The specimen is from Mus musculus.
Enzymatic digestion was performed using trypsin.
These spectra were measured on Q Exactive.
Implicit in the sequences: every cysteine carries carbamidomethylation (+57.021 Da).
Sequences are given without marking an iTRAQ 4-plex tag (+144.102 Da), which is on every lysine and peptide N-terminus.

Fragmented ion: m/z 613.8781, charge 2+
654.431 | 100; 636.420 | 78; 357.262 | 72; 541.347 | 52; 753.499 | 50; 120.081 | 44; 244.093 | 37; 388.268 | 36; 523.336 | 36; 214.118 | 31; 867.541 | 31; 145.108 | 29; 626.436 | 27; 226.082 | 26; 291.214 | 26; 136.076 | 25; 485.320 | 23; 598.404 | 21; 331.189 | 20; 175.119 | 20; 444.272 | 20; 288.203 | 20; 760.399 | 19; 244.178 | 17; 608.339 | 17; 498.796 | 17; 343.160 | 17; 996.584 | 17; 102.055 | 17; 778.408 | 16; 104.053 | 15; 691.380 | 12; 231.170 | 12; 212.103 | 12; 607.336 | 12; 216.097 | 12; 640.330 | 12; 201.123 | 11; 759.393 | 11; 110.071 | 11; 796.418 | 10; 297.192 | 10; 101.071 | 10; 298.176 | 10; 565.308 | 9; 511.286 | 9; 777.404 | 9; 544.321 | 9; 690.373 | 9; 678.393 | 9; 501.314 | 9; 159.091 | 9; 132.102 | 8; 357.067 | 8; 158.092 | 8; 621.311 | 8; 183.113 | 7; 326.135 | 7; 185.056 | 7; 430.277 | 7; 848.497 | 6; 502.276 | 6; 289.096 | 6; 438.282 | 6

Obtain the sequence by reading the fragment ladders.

From precursor m/z 613.8781 and charge 2+, the neutral mass comes to 1225.742 Da.

From a start of one proton (1.007), the b ions read from the N-terminal end:
b1 244.178: +243.171 = V with the terminal +144.10
b2 357.262: +113.084 = L/I
b4 541.347: +184.085 = tentatively P + S, order unknown
b5 654.431: +113.084 = L/I
b6 753.499: +99.068 = V
b7 867.541: +114.042 = N
b8 996.584: +129.043 = E
Taking water and the last b ion from MH+ leaves 212.15 = tentatively L/I + V, order unknown

Together the steps give VL[184.085]LVNE[212.15], with each open stretch written as its mass. L is written for L/I.

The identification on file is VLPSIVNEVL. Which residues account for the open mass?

PS weighs 184.085, for the gap of 184.085.
VL weighs 212.152, for the gap of 212.15.
Total: 1225.740 Da calculated, 1225.742 Da from the precursor.

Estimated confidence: high, 99%
Fragment assignments: b5 at 654.43; b5-18 at 636.42; b2 at 357.26; b4 at 541.35; b6 at 753.50; b4-18 at 523.34; b7 at 867.54; tag ion at 145.11; a5 at 626.44; b1 at 244.18; int. VNE at 343.16; b8 at 996.58; Imm-E at 102.06; y2 at 231.17; int. PSIVNE at 640.33; int. LPS at 298.18; int. PSIVN at 511.29; y1 at 132.10